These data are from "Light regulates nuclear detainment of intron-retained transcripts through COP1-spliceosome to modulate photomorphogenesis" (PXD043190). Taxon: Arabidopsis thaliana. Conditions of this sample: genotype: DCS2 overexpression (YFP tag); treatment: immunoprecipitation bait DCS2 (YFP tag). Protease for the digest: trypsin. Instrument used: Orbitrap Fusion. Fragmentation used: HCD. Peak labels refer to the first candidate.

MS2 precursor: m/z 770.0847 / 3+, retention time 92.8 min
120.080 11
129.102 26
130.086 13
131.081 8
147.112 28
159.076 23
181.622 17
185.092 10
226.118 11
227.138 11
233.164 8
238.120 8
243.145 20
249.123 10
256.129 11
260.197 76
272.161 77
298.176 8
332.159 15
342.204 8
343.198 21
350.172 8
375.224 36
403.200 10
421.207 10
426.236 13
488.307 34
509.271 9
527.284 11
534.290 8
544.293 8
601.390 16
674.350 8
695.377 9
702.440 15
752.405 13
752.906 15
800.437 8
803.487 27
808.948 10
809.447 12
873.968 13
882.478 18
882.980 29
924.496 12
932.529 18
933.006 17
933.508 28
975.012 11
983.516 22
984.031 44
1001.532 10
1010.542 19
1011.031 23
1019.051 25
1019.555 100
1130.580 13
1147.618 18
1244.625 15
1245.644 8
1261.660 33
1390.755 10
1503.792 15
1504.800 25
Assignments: 147.112 [y1], 260.197 [y2], 375.224 [y3], 488.307 [y4], 601.390 [y5], 702.440 [y6], 803.487 [y7], 932.529 [y8], 1019.555 [y9], 1147.618 [y10], 1261.660 [y11], 695.377 [y12^2], 1503.792 [y13], 752.405 [y13^2], 808.948 [y14^2], 882.478 [y15^2], 933.006 [y16^2], 983.516 [y17^2], 1019.051 [y18^2], 159.076 [b2], 272.161 [b3], 343.198 [b4], 129.102 [y1-H2O], 130.086 [y1-NH3], 1130.580 [y10-NH3], 1244.625 [y11-NH3], 800.437 [y14-NH3^2], 873.968 [y15-NH3^2], 924.496 [y16-NH3^2], 975.012 [y17-NH3^2], 1010.542 [y18-NH3^2], 426.236 [b5-H2O], 527.284 [b6-H2O], 674.350 [b7-H2O], 131.081 [a2], 243.145 [NK internal], 249.123 [TF internal], 332.159 [TTF-H2O internal], 342.204 [LLD internal], 350.172 [TTF internal], 421.207 [ATTF internal], 120.080 [F immonium], 752.906 [y13^2 M+1], 809.447 [y14^2 M+1], 882.980 [y15^2 M+1], 933.508 [y16^2 M+1], 1504.800 [y13 M+1]
Call: TGIATTFINKNQSETTLLDLK
Confidence in the match: high
Other candidates: none
Modified residues: none
Formula: C101H170N26O35
Precursor neutral mass: 2307.232 Da